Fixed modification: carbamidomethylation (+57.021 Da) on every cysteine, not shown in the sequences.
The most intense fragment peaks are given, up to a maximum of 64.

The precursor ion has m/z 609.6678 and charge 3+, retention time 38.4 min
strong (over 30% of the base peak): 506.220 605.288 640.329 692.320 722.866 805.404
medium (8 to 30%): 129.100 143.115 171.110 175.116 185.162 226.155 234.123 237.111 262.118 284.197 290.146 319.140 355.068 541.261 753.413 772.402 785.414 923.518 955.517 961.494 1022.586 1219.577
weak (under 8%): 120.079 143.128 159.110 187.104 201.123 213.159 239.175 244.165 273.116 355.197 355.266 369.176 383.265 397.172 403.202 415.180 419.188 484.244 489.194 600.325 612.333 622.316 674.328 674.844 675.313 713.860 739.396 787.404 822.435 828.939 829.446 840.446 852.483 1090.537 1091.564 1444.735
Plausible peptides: {"AVIVPKEEGVISVSEDR": 0.99}
Mods: none
Chemical formula: C79H135N21O28
Share of listed intensity explained: 72%
Backbone bonds with an ion: 14 of 16
Protein match: WD repeat and FYVE domain-containing protein 2 (WDFY2, Q96P53)
Residues: 30-46
Labelled peaks:
143.12	a2
175.12	y1
201.12	int IS
213.16	int VI
226.16	int PK
273.12	y2-NH3
284.20	b3
290.15	y2
355.20	int PKE
383.27	b4
403.20	y7++
415.18	int EEGV
419.19	y3
489.19	y4-NH3
506.22	y4
541.26	int PKEEG
605.29	y5
640.33	int PKEEGV
692.32	y6
713.86	y13-H2O++
722.87	y13++
772.40	y14++
805.40	y7
828.94	y15++
829.45	y15++ isotope
923.52	b9
961.49	y9
1022.59	b10
1090.54	y10
1219.58	y11
1444.74	y13

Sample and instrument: The origin of the sample is Homo sapiens. Note that fragmentation was by HCD.